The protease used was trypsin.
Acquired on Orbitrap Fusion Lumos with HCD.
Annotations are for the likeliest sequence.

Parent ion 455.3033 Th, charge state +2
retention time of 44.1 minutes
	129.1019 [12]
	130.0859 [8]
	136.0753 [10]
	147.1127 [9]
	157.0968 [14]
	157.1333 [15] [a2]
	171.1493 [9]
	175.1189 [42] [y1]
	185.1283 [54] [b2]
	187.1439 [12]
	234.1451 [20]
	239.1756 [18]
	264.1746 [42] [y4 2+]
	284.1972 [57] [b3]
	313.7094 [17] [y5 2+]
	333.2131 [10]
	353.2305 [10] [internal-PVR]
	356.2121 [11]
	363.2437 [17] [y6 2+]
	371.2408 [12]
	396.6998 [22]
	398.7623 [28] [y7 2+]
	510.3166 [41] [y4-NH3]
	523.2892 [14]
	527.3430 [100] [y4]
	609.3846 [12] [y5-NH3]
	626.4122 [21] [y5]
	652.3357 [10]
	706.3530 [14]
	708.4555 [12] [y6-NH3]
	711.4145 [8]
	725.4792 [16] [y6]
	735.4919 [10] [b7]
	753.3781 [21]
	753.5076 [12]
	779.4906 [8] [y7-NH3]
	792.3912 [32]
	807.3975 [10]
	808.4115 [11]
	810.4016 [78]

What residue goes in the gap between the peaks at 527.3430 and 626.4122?
For a gap of 99.0692, the match is valine (V), with residue mass 99.0684.

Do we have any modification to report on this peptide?
Modifications to report: none.

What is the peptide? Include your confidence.
1) LAVVPVRR	99%

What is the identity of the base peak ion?
Ion y4 is the peak at m/z 527.3430: the last 4 residues (PVRR), charge 1+.

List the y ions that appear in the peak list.
y1, y4, y5, y6 and y7.

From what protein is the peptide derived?
Small ribosomal subunit protein uS5 (rps-2, P51403), residues 156 to 163.

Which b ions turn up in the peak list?
b2, b3 and b7.